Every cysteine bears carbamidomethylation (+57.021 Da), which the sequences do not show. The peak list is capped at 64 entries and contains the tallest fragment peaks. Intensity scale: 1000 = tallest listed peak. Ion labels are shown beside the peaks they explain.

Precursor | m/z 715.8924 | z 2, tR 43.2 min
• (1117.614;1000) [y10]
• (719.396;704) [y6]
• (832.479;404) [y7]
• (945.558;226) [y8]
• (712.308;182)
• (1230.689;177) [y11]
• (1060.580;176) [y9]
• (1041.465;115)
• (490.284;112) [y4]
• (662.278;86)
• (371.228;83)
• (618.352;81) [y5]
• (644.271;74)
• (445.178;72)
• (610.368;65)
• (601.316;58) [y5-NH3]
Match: AEIGDLITQLE(+14.02)SK (confidence 80%); or another sequence or form (confidence 20%)

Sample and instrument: Organism(s): Arabidopsis thaliana. The sample: strain: Col-0; time: 2.5 weeks growth; medium: soil, 16 hour photoperiod. The sample was digested using trypsin. Spectra from Q Exactive.